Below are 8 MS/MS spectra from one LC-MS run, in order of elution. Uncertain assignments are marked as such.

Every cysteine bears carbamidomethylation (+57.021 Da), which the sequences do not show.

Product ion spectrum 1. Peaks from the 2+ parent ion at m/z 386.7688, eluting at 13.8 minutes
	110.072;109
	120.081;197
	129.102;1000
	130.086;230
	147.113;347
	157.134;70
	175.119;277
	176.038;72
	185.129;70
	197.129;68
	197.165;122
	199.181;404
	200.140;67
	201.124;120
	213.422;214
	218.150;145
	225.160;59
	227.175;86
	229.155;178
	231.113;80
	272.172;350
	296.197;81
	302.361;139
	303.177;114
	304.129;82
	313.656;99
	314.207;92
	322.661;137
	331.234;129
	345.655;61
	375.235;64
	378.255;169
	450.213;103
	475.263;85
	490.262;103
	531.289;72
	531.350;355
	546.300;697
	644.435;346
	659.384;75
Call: KLTVLAK [confident, 99%]
Modified residues: none
Precursor error: +1.6 ppm
Taxon: Legionella pneumophila
Interpreted peaks:
129.102 → y1-H2O
130.086 → y1-NH3
147.113 → y1
200.140 → y2-H2O
201.124 → y2-NH3
218.150 → y2
225.160 → b2-NH3
314.207 → y3-NH3
331.234 → y3
378.255 → parent-NH3 2+
531.350 → y5
644.435 → y6

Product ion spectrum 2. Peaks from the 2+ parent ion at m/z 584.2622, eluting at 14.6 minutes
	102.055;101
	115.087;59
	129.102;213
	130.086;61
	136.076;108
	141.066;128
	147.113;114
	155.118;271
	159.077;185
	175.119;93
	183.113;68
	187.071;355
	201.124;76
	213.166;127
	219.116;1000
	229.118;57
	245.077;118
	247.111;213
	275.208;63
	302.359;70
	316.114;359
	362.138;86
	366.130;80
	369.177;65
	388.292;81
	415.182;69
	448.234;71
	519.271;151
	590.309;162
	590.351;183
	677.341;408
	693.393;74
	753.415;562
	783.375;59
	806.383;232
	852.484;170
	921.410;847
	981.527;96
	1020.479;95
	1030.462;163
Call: M[Oxidation]VN[Deamidated]ESAACIR [confident, 99%]
Modified residues: oxidation on M1 and deamidation on N3
Precursor error: +3.3 ppm
Interpreted peaks:
102.055 → Imm-E
141.066 → internal SA-H2O
159.077 → internal SA
175.119 → y1
183.113 → b2-CH4SO
219.116 → a2
245.077 → internal N[Deamidated]E
247.111 → b2
362.138 → b3
448.234 → y3
519.271 → y4
590.309 → y5
677.341 → y6
806.383 → y7
921.410 → y8
1020.479 → y9

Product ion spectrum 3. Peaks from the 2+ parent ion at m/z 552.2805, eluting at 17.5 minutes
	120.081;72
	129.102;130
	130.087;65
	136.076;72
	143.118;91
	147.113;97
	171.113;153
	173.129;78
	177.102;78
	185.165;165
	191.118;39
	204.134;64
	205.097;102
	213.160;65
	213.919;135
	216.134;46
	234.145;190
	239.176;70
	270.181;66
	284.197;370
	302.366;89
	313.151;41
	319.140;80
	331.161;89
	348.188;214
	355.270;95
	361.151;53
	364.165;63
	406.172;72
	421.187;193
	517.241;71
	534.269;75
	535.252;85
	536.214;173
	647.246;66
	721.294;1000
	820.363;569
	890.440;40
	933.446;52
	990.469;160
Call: LGIVGQN[Deamidated]GCGK [confident, 99%]
Modified residues: deamidation on N7
Precursor error: +2.1 ppm
Interpreted peaks:
129.102 → y1-H2O
130.087 → y1-NH3
143.118 → a2
147.113 → y1
171.113 → b2
185.165 → internal IV-CO
204.134 → y2
213.160 → internal IV
270.181 → internal GIV
284.197 → b3
361.151 → y7 2+
364.165 → y3
421.187 → y4
536.214 → y5
647.246 → y6-NH3
721.294 → y7
820.363 → y8
933.446 → y9
990.469 → y10

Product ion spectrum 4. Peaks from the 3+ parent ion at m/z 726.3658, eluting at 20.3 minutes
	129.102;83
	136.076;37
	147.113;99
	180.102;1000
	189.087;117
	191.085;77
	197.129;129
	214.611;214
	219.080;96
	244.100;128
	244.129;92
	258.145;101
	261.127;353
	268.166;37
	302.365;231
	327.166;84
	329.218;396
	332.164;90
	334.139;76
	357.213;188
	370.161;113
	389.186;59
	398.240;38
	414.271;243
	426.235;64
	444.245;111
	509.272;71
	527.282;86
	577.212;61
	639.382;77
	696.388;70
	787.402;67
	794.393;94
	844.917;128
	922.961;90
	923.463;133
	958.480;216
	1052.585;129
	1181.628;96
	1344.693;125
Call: IM[Oxidation]AGVDTQYEGEARPQPGIK picked at isotope +1 [confident, 99%]
Modified residues: oxidation on M2
Interpreted peaks:
129.102 → y1-H2O
136.076 → Imm-Y
147.113 → y1
197.129 → b2-CH4SO
261.127 → b2
268.166 → b3-CH4SO
332.164 → b3
389.186 → b4
414.271 → y4
639.382 → y6
787.402 → y14 2+
844.917 → y15 2+
922.961 → y17 2+
923.463 → y17 2+ iso1
958.480 → y18 2+
1052.585 → y10
1181.628 → y11
1344.693 → y12

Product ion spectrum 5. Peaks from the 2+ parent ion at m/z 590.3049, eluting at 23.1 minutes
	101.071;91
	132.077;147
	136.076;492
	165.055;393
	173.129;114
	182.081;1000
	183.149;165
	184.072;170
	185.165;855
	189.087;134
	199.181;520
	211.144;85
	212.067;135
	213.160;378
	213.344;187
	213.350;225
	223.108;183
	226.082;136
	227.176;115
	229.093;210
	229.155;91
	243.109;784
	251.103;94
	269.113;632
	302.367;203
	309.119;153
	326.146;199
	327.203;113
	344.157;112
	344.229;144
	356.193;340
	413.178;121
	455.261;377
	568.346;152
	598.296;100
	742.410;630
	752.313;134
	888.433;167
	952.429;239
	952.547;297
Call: none found

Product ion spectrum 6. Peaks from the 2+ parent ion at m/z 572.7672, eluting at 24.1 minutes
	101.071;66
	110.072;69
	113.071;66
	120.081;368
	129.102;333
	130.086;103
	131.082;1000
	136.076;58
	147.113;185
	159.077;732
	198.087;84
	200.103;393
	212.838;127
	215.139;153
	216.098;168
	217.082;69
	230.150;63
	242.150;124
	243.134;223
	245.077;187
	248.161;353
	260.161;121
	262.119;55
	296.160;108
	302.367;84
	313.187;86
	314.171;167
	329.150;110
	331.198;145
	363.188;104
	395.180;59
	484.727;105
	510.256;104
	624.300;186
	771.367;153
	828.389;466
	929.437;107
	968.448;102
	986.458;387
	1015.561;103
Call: SAGTGFNFDTK [confident, 99%]
Modified residues: none
Precursor error: +0.2 ppm
Interpreted peaks:
120.081 → Imm-F
129.102 → y1-H2O
130.086 → y1-NH3
131.082 → a2
147.113 → y1
159.077 → b2
198.087 → b3-H2O
216.098 → b3
217.082 → internal DT
230.150 → y2-H2O
248.161 → y2
262.119 → internal FN
363.188 → y3
484.727 → y9-H2O 2+
510.256 → y4
624.300 → y5
771.367 → y6
828.389 → y7
929.437 → y8
968.448 → y9-H2O
986.458 → y9

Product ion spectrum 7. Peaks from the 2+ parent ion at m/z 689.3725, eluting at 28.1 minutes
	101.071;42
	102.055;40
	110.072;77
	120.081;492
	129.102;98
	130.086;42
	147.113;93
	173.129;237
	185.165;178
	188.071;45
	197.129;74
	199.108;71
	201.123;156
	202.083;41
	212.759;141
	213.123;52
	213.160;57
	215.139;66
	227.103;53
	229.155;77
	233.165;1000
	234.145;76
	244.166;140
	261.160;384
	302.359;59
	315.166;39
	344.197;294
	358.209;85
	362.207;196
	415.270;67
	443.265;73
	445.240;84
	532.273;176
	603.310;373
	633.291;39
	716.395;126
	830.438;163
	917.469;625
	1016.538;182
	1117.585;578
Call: FITVSNIASSNPK [confident, 99%]
Modified residues: none
Precursor error: +0.3 ppm
Interpreted peaks:
120.081 → Imm-F
129.102 → y1-H2O
130.086 → y1-NH3
147.113 → y1
173.129 → internal TV-CO
197.129 → internal IT-H2O
201.123 → internal TV
202.083 → internal SN
215.139 → internal IT
233.165 → a2
244.166 → y2
261.160 → b2
315.166 → internal SNI
344.197 → b3-H2O
358.209 → y3
362.207 → b3
443.265 → b4-H2O
445.240 → y4
532.273 → y5
603.310 → y6
716.395 → y7
830.438 → y8
917.469 → y9
1016.538 → y10
1117.585 → y11

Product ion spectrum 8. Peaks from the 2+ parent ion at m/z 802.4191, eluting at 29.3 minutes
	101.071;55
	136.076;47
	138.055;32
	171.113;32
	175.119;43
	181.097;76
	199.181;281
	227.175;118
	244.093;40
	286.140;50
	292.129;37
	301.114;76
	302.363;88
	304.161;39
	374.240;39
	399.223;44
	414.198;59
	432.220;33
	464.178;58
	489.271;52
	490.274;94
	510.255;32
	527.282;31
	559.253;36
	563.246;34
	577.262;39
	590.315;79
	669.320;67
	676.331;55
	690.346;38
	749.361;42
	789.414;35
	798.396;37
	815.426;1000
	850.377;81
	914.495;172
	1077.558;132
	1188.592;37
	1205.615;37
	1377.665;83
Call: LLGN[Deamidated]QYVPQSENLK [fairly confident, 95%]
Modified residues: deamidation on N4
Precursor error: -1.1 ppm
Taxon: Legionella pneumophila
Interpreted peaks:
101.071 → Imm-Q
136.076 → Imm-Y
171.113 → internal LG
199.181 → a2
227.175 → b2
244.093 → internal N[Deamidated]Q
286.140 → internal LGN[Deamidated]
292.129 → internal QY
301.114 → internal GN[Deamidated]Q
374.240 → y3
399.223 → b4
414.198 → internal LGN[Deamidated]Q
464.178 → internal GN[Deamidated]QY
510.255 → b5-NH3
527.282 → b5
590.315 → y5
669.320 → internal PQSENL
690.346 → b6
789.414 → b7
798.396 → y7-NH3
815.426 → y7
914.495 → y8
1077.558 → y9
1188.592 → y10-NH3
1205.615 → y10
1377.665 → y12

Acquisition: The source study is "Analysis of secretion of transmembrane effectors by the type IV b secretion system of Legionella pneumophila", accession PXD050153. Sample: Legionella pneumophila. The study asks how transmembrane-domain effectors of Legionella pneumophila are secreted by the type IVb (Dot/Icm) secretion system. Bacterial crude membranes were separated on a sucrose density gradient into 12 fractions, and fractions were analysed by in-gel digestion and LC-MS/MS to profile effector localisation. Some inner membrane samples were urea-extracted before analysis. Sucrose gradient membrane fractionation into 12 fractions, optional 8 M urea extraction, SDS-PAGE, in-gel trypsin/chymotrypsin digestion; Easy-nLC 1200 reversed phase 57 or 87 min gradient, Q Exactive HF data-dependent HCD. Protein digestion was performed with trypsin. Peptide fragmentation: HCD.